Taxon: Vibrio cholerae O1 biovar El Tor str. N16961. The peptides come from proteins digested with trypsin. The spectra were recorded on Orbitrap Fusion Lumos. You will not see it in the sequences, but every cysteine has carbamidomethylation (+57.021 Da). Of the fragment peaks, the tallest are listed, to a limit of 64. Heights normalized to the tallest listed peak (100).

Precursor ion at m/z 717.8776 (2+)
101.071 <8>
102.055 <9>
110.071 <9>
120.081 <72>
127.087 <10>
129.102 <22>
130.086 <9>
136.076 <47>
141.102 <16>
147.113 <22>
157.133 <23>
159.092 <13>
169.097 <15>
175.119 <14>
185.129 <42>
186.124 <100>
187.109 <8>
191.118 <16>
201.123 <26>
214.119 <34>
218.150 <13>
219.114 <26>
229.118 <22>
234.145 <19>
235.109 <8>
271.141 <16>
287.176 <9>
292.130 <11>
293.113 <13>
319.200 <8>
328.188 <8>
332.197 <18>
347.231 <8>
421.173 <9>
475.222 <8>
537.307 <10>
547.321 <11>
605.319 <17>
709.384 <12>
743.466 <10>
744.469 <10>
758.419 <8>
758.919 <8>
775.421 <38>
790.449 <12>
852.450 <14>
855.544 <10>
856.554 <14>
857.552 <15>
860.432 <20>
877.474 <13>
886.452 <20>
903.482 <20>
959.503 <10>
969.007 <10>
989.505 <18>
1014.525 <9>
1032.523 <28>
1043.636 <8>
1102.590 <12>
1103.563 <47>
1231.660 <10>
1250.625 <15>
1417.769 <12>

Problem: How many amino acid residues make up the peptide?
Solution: Its length is 13 residues.

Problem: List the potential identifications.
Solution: LAFAEQGIEELSK, probability 0.99

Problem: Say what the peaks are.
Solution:
| m/z | ion |
|---|---|
| 101.071 | immonium Q |
| 102.055 | immonium E |
| 120.081 | immonium F |
| 129.102 | y_1-18 |
| 130.086 | y_1-17 |
| 147.113 | y_1 |
| 157.133 | a_2 |
| 185.129 | b_2 |
| 234.145 | y_2 |
| 332.197 | b_3 |
| 347.231 | y_3 |
| 605.319 | y_5 |
| 775.421 | y_7 |
| 886.452 | y_8-17 |
| 903.482 | y_8 |
| 1014.525 | y_9-18 |
| 1032.523 | y_9 |
| 1103.563 | y_10 |
| 1250.625 | y_11 |
Likely co-fragmented peptide: NVGAYEVSVQLHSEVFATAK/3 at m/z 717.03, with b_2 214.119, y_2 218.150, b_3 271.141, y_3 319.200, y_5 537.307, y_8 852.450, y_9 989.505, y_10 1102.590